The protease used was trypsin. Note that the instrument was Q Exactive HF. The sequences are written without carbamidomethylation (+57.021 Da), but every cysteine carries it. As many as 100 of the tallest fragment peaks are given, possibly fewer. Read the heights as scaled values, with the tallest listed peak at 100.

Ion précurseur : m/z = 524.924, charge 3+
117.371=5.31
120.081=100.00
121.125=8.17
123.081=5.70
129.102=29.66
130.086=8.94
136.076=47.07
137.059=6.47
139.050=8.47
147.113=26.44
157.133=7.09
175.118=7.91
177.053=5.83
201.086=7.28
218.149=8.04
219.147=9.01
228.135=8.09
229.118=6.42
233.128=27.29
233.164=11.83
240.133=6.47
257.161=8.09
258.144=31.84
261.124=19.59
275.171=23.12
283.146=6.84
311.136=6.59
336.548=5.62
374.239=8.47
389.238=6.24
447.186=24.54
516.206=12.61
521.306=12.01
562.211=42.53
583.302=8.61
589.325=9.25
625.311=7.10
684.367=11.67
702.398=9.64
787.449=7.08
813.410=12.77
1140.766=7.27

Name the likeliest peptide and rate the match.
PYADDVVEYFVQK
Posterior probability: 0.99

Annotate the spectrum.
120.08 F immonium
129.10 y1-H2O+
130.09 y1-NH3+
136.08 Y immonium
147.11 y1+
228.14 internal VQ
229.12 internal VE
233.13 a2+
257.16 y2-H2O+
258.14 y2-NH3+
261.12 b2+
275.17 y2+
283.15 internal YF-CO
311.14 internal YF
374.24 y3+
447.19 b4+
521.31 y4+
562.21 b5+
684.37 y5+
813.41 y6+

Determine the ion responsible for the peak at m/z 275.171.
At m/z 275.171 the ion is y2+, which denotes the last 2 residues (QK), charge 1+.

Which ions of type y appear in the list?
y1, y2, y3, y4, y5 and y6.

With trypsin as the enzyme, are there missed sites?
No missed sites.

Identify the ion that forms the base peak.
m/z 120.081 is labelled F immonium, which refers to the immonium ion of phenylalanine.